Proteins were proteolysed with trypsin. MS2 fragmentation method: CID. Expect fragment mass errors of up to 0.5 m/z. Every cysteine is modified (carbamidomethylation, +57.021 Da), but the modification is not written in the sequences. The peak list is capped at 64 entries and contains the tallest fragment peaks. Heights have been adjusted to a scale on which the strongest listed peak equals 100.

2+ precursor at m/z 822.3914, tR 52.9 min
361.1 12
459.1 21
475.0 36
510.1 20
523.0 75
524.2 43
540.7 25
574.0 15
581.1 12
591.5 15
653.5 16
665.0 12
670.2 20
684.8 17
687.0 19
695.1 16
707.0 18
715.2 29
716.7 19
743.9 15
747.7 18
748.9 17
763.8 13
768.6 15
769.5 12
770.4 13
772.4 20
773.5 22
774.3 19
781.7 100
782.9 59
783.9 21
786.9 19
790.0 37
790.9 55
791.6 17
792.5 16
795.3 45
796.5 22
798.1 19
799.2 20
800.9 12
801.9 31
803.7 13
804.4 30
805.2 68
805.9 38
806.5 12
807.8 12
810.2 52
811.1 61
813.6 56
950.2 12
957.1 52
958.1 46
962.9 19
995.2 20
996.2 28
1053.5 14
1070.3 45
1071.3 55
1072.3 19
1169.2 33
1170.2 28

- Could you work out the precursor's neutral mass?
  It is 1642.768 Da, since (m/z − 1.00728) × 2 gives that value.

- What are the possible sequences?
  VNNM(+15.99)VLFDNATFDK
Conf.: 99%

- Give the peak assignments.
  - 475.0: b4
- 510.1: y4
- 574.0: b5
- 581.1: y5
- 670.2: b6-NH3
- 687.0: b6
- 695.1: y6
- 810.2: y7
- 957.1: y8
- 1070.3: y9
- 1169.2: y10
- 1170.2: y10 13C

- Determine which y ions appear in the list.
  y4, y5, y6, y7, y8, y9 and y10.

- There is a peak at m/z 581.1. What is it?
  Ion: y5. m/z: 581.1. Corresponds to the last 5 residues (ATFDK), charge 1+.

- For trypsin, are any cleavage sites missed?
  Zero missed sites.

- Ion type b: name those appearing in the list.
  b4, b5 and b6.